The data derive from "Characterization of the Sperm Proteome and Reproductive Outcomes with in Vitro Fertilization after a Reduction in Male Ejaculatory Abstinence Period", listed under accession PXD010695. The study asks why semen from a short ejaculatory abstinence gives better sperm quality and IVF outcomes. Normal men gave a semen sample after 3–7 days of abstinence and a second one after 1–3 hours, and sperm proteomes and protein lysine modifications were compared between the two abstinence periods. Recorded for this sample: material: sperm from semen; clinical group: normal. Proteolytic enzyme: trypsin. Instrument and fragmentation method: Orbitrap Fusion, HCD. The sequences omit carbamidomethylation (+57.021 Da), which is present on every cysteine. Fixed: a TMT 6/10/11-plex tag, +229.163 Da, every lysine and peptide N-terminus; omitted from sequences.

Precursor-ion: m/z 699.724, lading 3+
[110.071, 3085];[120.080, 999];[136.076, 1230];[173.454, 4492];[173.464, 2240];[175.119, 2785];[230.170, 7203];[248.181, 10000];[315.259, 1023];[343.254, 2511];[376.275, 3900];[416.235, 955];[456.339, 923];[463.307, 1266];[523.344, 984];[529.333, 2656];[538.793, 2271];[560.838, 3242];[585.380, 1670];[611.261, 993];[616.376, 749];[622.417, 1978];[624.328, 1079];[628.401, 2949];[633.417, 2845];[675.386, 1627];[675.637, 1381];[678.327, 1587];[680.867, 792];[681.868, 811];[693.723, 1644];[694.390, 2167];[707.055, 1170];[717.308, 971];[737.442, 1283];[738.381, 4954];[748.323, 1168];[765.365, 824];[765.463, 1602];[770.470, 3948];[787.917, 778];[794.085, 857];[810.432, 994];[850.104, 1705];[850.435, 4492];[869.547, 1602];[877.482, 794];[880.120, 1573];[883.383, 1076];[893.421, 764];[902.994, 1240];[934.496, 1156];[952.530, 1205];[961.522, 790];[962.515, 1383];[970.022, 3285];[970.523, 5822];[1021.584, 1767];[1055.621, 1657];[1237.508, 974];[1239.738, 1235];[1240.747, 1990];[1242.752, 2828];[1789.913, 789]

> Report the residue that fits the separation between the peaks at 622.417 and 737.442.
The spacing comes out at 115.025. That corresponds to aspartate (D), residue mass 115.027.

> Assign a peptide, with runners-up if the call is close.
NMEKDNGLDVFK
P(correct): 0.99
Alternative assignments: none found

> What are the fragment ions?
immonium F	120.080
intact tag	230.170
y1	376.275
y2	523.344
b5^2	538.793
y3	622.417
b7^2	624.328
b8^2	680.867
precursor-H2O^3	693.723
y4	737.442
b9^2	738.381
b10^2	787.917
y11^2	877.482
y7	1021.584
Apparently also in the isolation window: LWVHGLSK/2 at m/z 699.44, with y2 463.307, b2 529.333, b3 628.401, y4 633.417, b4 765.463, y5 770.470, y7 1055.621